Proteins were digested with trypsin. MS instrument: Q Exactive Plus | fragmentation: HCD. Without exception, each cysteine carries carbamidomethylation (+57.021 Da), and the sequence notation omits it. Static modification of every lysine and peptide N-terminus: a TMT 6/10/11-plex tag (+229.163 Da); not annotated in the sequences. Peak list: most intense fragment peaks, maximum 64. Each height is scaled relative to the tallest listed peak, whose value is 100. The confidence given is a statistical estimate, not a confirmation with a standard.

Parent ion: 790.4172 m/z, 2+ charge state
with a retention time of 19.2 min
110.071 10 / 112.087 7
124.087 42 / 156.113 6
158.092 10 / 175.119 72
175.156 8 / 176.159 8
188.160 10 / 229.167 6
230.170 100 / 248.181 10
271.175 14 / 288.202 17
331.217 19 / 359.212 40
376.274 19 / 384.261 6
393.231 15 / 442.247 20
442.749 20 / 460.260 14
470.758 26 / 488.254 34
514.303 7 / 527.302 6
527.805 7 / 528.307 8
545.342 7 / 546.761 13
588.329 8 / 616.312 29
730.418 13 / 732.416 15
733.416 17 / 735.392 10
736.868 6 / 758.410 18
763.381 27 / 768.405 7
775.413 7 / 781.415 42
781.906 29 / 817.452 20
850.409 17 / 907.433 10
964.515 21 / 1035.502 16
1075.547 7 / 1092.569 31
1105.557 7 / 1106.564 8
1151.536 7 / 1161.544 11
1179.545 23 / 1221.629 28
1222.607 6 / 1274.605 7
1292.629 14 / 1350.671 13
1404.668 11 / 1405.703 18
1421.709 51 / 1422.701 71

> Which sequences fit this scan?
EEQFSGQGSLLR
Match confidence: 99%
Lower-ranked matches: none

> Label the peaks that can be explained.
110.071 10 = n/a / 112.087 7 = Imm-R-NH3
124.087 42 = n/a / 156.113 6 = n/a
158.092 10 = y1-NH3 / 175.119 72 = y1
175.156 8 = n/a / 176.159 8 = n/a
188.160 10 = n/a / 229.167 6 = n/a
230.170 100 = cleaved tag / 248.181 10 = n/a
271.175 14 = y2-NH3 / 288.202 17 = y2
331.217 19 = a1 / 359.212 40 = b1
376.274 19 = n/a / 384.261 6 = y3-NH3
393.231 15 = n/a / 442.247 20 = n/a
442.749 20 = n/a / 460.260 14 = a2
470.758 26 = n/a / 488.254 34 = b2
514.303 7 = n/a / 527.302 6 = n/a
527.805 7 = n/a / 528.307 8 = n/a
545.342 7 = y5 / 546.761 13 = n/a
588.329 8 = n/a / 616.312 29 = b3
730.418 13 = y7 / 732.416 15 = n/a
733.416 17 = n/a / 735.392 10 = n/a
736.868 6 = n/a / 758.410 18 = n/a
763.381 27 = b4 / 768.405 7 = n/a
775.413 7 = n/a / 781.415 42 = precursor-H2O²⁺
781.906 29 = precursor-NH3²⁺ / 817.452 20 = y8
850.409 17 = b5 / 907.433 10 = b6
964.515 21 = y9 / 1035.502 16 = n/a
1075.547 7 = y10-NH3 / 1092.569 31 = y10
1105.557 7 = n/a / 1106.564 8 = n/a
1151.536 7 = n/a / 1161.544 11 = b9-H2O
1179.545 23 = b9 / 1221.629 28 = y11
1222.607 6 = n/a / 1274.605 7 = n/a
1292.629 14 = b10 / 1350.671 13 = n/a
1404.668 11 = n/a / 1405.703 18 = b11
1421.709 51 = n/a / 1422.701 71 = n/a

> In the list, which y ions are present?
y1, y2, y5, y7, y8, y9, y10 and y11.

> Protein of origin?
RAB44, member RAS onco family (RAB44, A0A8V1A3R6), residues 399 to 410.

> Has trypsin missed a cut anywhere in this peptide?
Missed cleavages: none.

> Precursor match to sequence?
The error is -0.4 ppm relative to the theoretical m/z of 790.4175.